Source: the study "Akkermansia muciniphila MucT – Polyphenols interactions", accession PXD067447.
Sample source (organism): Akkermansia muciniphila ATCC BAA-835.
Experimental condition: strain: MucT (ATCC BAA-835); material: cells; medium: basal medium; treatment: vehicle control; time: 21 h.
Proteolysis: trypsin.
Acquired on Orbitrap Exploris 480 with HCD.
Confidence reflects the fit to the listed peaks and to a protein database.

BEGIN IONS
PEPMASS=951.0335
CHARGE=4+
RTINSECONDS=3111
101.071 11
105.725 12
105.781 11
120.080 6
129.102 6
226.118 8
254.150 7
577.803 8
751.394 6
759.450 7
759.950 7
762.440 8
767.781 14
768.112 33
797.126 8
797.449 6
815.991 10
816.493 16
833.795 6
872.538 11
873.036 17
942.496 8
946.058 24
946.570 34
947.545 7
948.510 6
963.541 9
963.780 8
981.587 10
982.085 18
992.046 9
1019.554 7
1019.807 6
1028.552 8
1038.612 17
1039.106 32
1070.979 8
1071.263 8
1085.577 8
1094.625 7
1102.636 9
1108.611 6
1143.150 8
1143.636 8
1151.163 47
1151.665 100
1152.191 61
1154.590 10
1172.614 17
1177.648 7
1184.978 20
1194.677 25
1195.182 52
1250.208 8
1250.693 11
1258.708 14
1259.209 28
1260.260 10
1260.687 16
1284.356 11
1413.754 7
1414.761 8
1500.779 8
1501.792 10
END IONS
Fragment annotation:
| m/z | ion |
|---|---|
| 759.450 | y13++ |
| 815.991 | y14++ |
| 872.538 | y15++ |
| 946.058 | y16++ |
| 981.587 | y17++ |
| 1038.612 | y18++ |
| 1102.636 | y19++ |
| 1151.163 | y20++ |
| 767.781 | y20+++ |
| 1194.677 | y21++ |
| 1258.708 | y22++ |
| 1028.552 | b9 |
| 1085.577 | b10 |
| 1172.614 | b11 |
| 1413.754 | b13 |
| 1500.779 | b14 |
| 1250.208 | y22-NH3++ |
| 254.150 | b3-H2O |
| 1154.590 | b11-H2O |
| 577.803 | b11-H2O++ |
| 101.071 | immonium Q |
| 120.080 | immonium F |
| 759.950 | y13++ isotope |
| 768.112 | y20+++ isotope |
| 816.493 | y14++ isotope |
| 873.036 | y15++ isotope |
| 982.085 | y17++ isotope |
| 1039.106 | y18++ isotope |
| 1151.665 | y20++ isotope |
| 1195.182 | y21++ isotope |
| 1259.209 | y22++ isotope |
| 1414.761 | b13 isotope |
| 1501.792 | b14 isotope |
ID: ATVQLMRDLGSIQSPQNAFLLNLGLETLHLRVPR
Confidence: probable
Runners-up: nothing close
Modifications: none
Molecular formula: C168H282N50O48S
Precursor error: +4.4 ppm
Share of listed intensity explained: 64%
Cleavages seen: 13 of 33
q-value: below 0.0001
Protein: O-acetylhomoserine/O-acetylserine sulfhydrylase (Amuc_0790, B2UQ89)
Protein positions: 268-301